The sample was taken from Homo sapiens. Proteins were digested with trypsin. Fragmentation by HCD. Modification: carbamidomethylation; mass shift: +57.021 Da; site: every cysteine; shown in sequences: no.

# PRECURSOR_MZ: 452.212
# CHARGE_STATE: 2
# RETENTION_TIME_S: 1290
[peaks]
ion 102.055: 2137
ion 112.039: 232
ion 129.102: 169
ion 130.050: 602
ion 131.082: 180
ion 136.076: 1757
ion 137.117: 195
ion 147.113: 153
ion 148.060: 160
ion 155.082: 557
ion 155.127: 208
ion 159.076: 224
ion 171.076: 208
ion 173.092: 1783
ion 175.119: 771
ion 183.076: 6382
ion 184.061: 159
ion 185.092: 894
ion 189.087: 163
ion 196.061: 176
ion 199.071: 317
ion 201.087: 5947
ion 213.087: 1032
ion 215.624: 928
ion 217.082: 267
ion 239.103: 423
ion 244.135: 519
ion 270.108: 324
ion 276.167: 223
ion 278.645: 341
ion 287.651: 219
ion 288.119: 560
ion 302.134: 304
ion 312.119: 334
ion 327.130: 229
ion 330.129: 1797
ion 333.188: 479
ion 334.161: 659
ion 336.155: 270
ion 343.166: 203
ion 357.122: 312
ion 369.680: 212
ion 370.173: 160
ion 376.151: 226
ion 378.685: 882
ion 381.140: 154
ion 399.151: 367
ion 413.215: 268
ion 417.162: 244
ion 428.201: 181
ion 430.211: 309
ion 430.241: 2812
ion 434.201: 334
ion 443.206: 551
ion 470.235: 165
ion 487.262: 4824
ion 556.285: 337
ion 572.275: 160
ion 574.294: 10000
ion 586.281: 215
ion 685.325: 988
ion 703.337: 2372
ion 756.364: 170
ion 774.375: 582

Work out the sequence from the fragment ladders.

For precursor m/z 452.212 and charge 2+: neutral mass 902.409 Da.

In the y series, reading runs from the C-terminus and begins at water plus a proton (19.018):
y1 175.119: +156.101 = R
y2 276.167: +101.048 = T
y3 333.188: +57.021 = G
y4 430.241: +97.053 = P
y5 487.262: +57.021 = G
y6 574.294: +87.032 = S
y7 703.337: +129.043 = E
y8 774.375: +71.038 = A
The gap from the last y ion to the whole peptide (MH+) is 129.04, which corresponds to a gap consistent with E

b series, read from the N-terminus, starting from a proton (1.007):
b1 130.050: +129.043 = a gap consistent with E
b2 201.087: +71.037 = A
b3 330.129: +129.042 = E
b4 417.162: +87.033 = S

Sequence with mass gaps: {129.043}AESGPGTR.

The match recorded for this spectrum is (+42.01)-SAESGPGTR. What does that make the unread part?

- (+42.01)-S: calculated 129.043, observed 129.043
Whole peptide: calculated 902.409 Da, measured 902.409.

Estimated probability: 0.99
Ion assignments: 175.119 y(1) | 276.167 y(2) | 333.188 y(3) | 430.241 y(4) | 215.624 y(4)^2+ | 487.262 y(5) | 244.135 y(5)^2+ | 574.294 y(6) | 287.651 y(6)^2+ | 703.337 y(7) | 774.375 y(8) | 130.050 b(1) | 201.087 b(2) | 330.129 b(3) | 417.162 b(4) | 413.215 y(4)-NH3 | 470.235 y(5)-NH3 | 556.285 y(6)-H2O | 278.645 y(6)-H2O^2+ | 685.325 y(7)-H2O | 343.166 y(7)-H2O^2+ | 756.364 y(8)-H2O | 378.685 y(8)-H2O^2+ | 183.076 b(2)-H2O | 312.119 b(3)-H2O | 399.151 b(4)-H2O | 102.055 a(1) | 173.092 a(2) | 302.134 a(3) | 443.206 parent-H2O^2+ | 131.082 int. GT-CO | 155.082 int. GP | 159.076 int. GT | 189.087 int. ES-CO | 199.071 int. ES-H2O | 217.082 int. ES | 270.108 int. AES-H2O | 288.119 int. AES